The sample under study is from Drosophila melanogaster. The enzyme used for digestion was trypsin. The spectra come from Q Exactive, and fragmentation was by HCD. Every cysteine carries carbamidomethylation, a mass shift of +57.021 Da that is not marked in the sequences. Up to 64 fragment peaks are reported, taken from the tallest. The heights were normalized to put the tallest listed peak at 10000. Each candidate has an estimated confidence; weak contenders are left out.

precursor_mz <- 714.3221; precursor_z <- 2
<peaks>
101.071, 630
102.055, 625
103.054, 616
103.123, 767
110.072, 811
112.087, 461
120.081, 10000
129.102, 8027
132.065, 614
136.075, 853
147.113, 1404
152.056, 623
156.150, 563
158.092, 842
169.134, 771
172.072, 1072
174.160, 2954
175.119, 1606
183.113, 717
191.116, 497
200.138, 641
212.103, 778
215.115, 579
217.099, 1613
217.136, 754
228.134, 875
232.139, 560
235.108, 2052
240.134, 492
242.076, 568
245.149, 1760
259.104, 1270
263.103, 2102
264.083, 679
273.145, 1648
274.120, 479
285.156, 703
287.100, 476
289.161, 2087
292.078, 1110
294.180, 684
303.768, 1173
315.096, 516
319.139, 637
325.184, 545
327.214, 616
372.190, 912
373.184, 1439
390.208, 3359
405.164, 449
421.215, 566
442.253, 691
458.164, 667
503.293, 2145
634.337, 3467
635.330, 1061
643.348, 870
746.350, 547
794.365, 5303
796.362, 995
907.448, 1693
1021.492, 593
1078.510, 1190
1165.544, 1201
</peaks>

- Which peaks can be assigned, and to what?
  {"y1": 175.119, "y2": 232.139, "y3": 289.161, "y4": 390.208, "y5": 503.293, "y6": 634.337, "y7": 794.365, "y8": 907.448, "y9": 1021.492, "y10": 1078.510, "y11": 1165.544, "b2": 263.103, "y1-NH3": 158.092, "y2-NH3": 215.115, "y4-NH3": 373.184, "a2": 235.108, "int. GN": 172.072, "int. NL-CO": 200.138, "int. NL": 228.134, "int. SGN": 259.104, "int. CM-CO": 264.083, "int. LC": 274.120, "int. GNL": 285.156, "int. CM": 292.078, "int. SGNL": 372.190, "int. LCM": 405.164, "Imm-R-NH3": 112.087, "Imm-F": 120.081}

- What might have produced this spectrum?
  FDSGNLCMITGGR
Confidence: confident

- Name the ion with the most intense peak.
  The annotation at m/z 120.081 is Imm-F, which stands for the immonium ion of phenylalanine.

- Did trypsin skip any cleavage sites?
  No missed sites.

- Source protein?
  Small ribosomal subunit protein eS4 (RpS4, P41042), residues 175 to 187.

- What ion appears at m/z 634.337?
  Peak at m/z 634.337, assigned y6: the last 6 residues (MITGGR), charge 1+.